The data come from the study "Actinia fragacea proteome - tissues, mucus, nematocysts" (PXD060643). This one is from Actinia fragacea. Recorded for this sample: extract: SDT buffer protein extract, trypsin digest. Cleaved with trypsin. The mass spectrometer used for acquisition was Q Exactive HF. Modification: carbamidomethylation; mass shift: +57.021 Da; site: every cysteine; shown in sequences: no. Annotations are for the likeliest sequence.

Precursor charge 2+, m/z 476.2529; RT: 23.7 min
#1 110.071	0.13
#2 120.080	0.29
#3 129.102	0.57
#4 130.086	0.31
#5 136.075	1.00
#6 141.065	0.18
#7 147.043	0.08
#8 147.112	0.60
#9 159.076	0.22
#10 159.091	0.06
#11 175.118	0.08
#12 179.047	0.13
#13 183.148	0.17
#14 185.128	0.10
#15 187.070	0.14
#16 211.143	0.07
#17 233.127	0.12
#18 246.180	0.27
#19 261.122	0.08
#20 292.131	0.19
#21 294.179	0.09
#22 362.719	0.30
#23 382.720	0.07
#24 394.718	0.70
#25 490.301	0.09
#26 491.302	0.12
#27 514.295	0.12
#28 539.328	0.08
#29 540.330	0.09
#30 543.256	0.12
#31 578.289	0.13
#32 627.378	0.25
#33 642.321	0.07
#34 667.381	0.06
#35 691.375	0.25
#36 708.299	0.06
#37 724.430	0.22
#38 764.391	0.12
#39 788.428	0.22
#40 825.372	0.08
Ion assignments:
y1 147.112
y2 246.180
y5 578.289
y6 691.375
y7 788.428
y7(2+) 394.718
b2 261.122
y1-H2O 129.102
y1-NH3 130.086
y5-CH4SO 514.295
y6-CH4SO 627.378
y7-CH4SO 724.430
y7-CH4SO(2+) 362.719
b6-CH4SO 642.321
a2 233.127
PL-CO internal 183.148
PL internal 211.143
PLM(ox)NA internal 543.256
imm Y 136.075
First choice: YPLM(ox)NAVK (confidence 0.99)
Modifications: oxidation on M4; Explained intensity: 69%; Bonds covered: 5 of 7; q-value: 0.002